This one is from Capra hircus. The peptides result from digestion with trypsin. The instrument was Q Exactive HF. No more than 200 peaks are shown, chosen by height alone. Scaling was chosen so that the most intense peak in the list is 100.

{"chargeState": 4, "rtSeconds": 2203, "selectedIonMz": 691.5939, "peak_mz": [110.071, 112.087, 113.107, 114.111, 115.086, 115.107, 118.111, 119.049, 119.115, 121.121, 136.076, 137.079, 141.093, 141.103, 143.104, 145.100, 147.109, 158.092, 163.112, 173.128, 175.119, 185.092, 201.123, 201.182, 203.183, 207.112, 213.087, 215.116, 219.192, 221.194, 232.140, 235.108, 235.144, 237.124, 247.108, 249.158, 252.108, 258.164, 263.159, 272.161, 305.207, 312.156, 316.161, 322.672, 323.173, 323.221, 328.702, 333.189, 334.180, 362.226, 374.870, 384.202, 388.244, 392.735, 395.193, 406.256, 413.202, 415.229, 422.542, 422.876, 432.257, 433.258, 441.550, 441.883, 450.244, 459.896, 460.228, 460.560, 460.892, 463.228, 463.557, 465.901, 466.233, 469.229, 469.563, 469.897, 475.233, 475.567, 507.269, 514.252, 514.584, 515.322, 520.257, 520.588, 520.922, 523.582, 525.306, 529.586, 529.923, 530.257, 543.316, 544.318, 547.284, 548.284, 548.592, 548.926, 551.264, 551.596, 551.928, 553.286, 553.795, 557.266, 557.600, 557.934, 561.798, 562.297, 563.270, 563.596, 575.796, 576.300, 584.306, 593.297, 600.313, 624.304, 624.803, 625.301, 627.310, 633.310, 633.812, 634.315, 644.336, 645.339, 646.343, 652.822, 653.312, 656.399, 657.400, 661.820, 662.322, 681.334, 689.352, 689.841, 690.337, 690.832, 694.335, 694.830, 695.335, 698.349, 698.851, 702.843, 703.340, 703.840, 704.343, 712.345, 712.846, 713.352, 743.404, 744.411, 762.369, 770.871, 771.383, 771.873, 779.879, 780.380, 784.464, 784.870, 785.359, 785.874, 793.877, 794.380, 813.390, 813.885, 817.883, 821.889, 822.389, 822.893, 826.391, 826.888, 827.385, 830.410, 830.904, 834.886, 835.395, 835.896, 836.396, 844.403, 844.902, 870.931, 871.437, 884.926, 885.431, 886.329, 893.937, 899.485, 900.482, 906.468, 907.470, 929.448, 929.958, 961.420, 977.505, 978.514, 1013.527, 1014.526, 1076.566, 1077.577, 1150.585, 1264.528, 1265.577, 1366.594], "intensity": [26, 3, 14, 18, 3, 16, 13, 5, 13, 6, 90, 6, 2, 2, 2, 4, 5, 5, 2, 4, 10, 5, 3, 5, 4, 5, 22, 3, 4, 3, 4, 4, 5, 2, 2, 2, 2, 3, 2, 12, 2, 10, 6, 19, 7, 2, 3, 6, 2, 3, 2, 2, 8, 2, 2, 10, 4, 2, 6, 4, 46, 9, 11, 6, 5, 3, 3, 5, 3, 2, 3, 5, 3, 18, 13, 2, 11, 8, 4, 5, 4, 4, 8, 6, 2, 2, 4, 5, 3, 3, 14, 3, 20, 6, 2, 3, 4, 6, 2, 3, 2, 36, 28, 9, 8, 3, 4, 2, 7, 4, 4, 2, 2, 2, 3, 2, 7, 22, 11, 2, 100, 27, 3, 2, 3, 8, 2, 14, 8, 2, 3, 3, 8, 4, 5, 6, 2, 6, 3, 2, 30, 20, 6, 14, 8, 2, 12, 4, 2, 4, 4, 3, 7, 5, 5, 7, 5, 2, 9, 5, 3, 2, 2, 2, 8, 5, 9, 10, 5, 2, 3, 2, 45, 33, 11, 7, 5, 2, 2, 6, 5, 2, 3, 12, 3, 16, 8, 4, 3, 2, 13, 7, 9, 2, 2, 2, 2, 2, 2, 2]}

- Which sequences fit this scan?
    (itraq8)-THIQDNHDGTYTVAYVPDVTGR (secure)

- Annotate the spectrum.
  175.119,y1
232.140,y2
333.189,y3
432.257,y4
547.284,y5
644.336,y6
322.672,y6++
743.404,y7
906.468,y8
977.505,y9
1076.566,y10
406.256,b1
543.316,b2
272.161,b2++
656.399,b3
328.702,b3++
784.464,b4
392.735,b4++
899.485,b5
450.244,b5++
1013.527,b6
507.269,b6++
1150.585,b7
575.796,b7++
384.202,b7+++
633.310,b8++
422.542,b8+++
661.820,b9++
441.550,b9+++
712.345,b10++
475.233,b10+++
793.877,b11++
529.586,b11+++
844.403,b12++
563.270,b12+++
893.937,b13++
929.448,b14++
158.092,y1-NH3
215.116,y2-NH3
316.161,y3-NH3
415.229,y4-NH3
530.257,y5-NH3
627.310,y6-NH3
525.306,b2-H2O
263.159,b2-H2O++
624.304,b8-H2O++
624.803,b8-NH3++
652.822,b9-H2O++
653.312,b9-NH3++
784.870,b11-H2O++
785.359,b11-NH3++
835.395,b12-H2O++
884.926,b13-H2O++
515.322,a2
173.128,internal-TV-CO
185.092,internal-PD-CO
201.123,internal-TV
207.112,internal-AY-CO
213.087,internal-PD
235.108,internal-AY
252.108,internal-NH
312.156,internal-VPD
413.202,internal-PDVT
110.071,H immonium
112.087,R-NH3 immonium
136.076,Y immonium
113.107,reporter ion
114.111,reporter ion
115.107,reporter ion
118.111,reporter ion
119.115,reporter ion
121.121,reporter ion
137.079,Y immonium M+1
323.173,y6++ M+1
422.876,b8+++ M+1
433.258,y4 M+1
441.883,b9+++ M+1
475.567,b10+++ M+1
529.923,b11+++ M+1
544.318,b2 M+1
548.284,y5 M+1
576.300,b7++ M+1
625.301,b8-NH3++ M+1
633.812,b8++ M+1
634.315,b8++ M+2
645.339,y6 M+1
646.343,y6 M+2
657.400,b3 M+1
662.322,b9++ M+1
712.846,b10++ M+1
713.352,b10++ M+2
744.411,y7 M+1
794.380,b11++ M+1
835.896,b12-H2O++ M+1
836.396,b12-H2O++ M+2
844.902,b12++ M+1
885.431,b13-H2O++ M+1
900.482,b5 M+1
907.470,y8 M+1
929.958,b14++ M+1
978.514,y9 M+1
1014.526,b6 M+1
1077.577,y10 M+1

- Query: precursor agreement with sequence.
  Expected m/z 691.5964; deviation -3.7 ppm.

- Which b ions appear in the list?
  b1, b2, b3, b4, b5, b6, b7, b8, b9, b10, b11, b12, b13 and b14.

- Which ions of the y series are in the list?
  y1, y2, y3, y4, y5, y6, y7, y8, y9 and y10.